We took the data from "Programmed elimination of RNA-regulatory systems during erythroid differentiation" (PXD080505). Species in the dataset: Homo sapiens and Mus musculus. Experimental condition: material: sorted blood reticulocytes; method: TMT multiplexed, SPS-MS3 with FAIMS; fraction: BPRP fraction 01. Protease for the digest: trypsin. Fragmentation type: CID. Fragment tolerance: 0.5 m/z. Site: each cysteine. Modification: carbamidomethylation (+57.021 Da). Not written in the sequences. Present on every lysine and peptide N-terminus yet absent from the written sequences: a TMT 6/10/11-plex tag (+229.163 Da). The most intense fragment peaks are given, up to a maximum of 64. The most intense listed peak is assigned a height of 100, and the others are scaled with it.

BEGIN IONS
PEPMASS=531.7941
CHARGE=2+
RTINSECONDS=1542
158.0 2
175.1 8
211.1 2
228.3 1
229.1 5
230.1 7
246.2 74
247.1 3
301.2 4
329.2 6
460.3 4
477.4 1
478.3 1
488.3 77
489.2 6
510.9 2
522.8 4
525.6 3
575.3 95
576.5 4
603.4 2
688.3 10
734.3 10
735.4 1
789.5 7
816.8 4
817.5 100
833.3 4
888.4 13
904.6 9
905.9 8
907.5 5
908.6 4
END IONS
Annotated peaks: 175.1 = y1 +R, 246.2 = y2 +A, 488.3 = y4 +LE, 603.4 = y5 +D, 734.3 = y6 +M, 329.2 = b1 +V, 460.3 = b2 +M, 575.3 = b3 +D, 688.3 = b4 +L, 817.5 = b5 +E, 888.4 = b6 +A, 158.0 = y1-NH3, 229.1 = y2-NH3, 301.2 = a1, 789.5 = a5, 522.8 = prec-H2O²⁺, 489.2 = y4 13C, 576.5 = b3 13C, 735.4 = y6 13C
Best hit: VMDLEAR (0.99)
Explained intensity: 89%; Backbone bonds with an ion: 6 of 6; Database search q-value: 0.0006; Source protein: NHL repeat-containing protein 2 (Nhlrc2, Q8BZW8); Protein positions: 557-563; Protein's organism: Mus musculus